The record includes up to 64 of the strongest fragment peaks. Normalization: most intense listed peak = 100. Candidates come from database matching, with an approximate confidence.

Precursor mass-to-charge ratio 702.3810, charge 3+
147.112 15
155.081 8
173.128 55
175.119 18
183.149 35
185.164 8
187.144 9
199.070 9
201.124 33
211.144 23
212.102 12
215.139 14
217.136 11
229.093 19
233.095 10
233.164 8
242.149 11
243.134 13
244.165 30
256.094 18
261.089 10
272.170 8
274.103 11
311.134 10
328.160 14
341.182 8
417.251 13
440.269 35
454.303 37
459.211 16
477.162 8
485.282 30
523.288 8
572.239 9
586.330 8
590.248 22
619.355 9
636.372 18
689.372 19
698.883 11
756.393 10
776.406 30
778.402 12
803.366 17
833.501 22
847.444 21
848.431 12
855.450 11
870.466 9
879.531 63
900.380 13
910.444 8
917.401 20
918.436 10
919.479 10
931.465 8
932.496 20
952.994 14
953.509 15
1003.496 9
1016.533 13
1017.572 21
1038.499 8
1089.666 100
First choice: MEDTLVNNVPLPNTLPLPK
Estimated confidence: secure
PTMs: none
Formula: C94H157N23O29S
Intensity explained: 39%
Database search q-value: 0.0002
Protein match: Protein PRRC2C (PRRC2C, Q9Y520)
Residues whose order the peaks leave open: M1-E2, D3-T4, V6-N7, P10-L11, P12-L15, P16-L17
Peak assignments: {"147.112": "y1", "233.095": "a2", "244.165": "y2", "261.089": "b2", "328.160": "internal VNN", "440.269": "y8 2+", "454.303": "y4", "459.211": "internal EDTL", "477.162": "b4", "523.288": "internal PLPNT", "572.239": "b5-H2O", "590.248": "b5", "636.372": "internal PLPNTL", "803.366": "b7", "879.531": "y8", "900.380": "b8-NH3", "917.401": "b8", "1089.666": "y10"}

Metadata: Source species: Homo sapiens. The sample: strain: HEK293; material: cell lysate; extract: GFP-Trap affinity pull-down. The peptides result from digestion with trypsin. The mass spectrometer used was Q Exactive HF-X, with HCD as the fragmentation method.